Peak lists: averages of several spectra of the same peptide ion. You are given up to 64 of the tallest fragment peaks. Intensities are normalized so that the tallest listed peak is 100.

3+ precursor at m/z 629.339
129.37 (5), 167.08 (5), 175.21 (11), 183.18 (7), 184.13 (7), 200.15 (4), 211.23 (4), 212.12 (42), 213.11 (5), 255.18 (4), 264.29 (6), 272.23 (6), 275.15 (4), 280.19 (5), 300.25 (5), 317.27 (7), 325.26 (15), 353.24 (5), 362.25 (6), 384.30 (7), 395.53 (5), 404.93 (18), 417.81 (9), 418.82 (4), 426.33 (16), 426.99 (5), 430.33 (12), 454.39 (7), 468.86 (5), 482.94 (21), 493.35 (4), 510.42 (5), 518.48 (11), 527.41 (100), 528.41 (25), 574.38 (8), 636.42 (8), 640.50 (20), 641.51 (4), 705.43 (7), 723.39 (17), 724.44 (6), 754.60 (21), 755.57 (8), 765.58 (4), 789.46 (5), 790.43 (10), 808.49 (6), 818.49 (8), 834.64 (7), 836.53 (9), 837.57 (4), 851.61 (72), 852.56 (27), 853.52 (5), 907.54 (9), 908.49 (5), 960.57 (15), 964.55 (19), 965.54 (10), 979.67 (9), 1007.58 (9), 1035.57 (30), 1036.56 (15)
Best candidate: FVHHDSIAGAPNLPIAAR
Assignment confidence: 0.99
Formula: C85H132N26O23
Monoisotopic mass: 1884.9959 Da
Matched intensity: 71%
Bond coverage: 13 of 17
Annotation:
129.37 5 ?
167.08 5 ?
175.21 11 y1
183.18 7 ?
184.13 7 ?
200.15 4 ?
211.23 4 ?
212.12 42 ?
213.11 5 ?
255.18 4 ?
264.29 6 y5²⁺
272.23 6 ?
275.15 4 ?
280.19 5 ?
300.25 5 y3-NH3
317.27 7 y3
325.26 15 ?
353.24 5 ?
362.25 6 b6²⁺
384.30 7 b3
395.53 5 ?
404.93 18 ?
417.81 9 ?
418.82 4 ?
426.33 16 y8²⁺
426.99 5 ?
430.33 12 y4
454.39 7 ?
468.86 5 ?
482.94 21 b9²⁺
493.35 4 a4
510.42 5 y5-NH3
518.48 11 b10²⁺
527.41 100 y5
528.41 25 y5 isotope
574.38 8 ?
636.42 8 b5
640.50 20 y6
641.51 4 y6 isotope
705.43 7 b6-H2O
723.39 17 b6
724.44 6 b6 isotope
754.60 21 y7
755.57 8 y7 isotope
765.58 4 ?
789.46 5 ?
790.43 10 ?
808.49 6 a7
818.49 8 b7-H2O
834.64 7 y8-NH3
836.53 9 b7
837.57 4 b7 isotope
851.61 72 y8
852.56 27 y8 isotope
853.52 5 ?
907.54 9 b8
908.49 5 b8 isotope
960.57 15 ?
964.55 19 b9
965.54 10 b9 isotope
979.67 9 y10
1007.58 9 ?
1035.57 30 b10
1036.56 15 b10 isotope

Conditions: Species sampled: Zea mays. Fragmentation used: HCD. The fragment scans are low resolution (about ±0.5 m/z).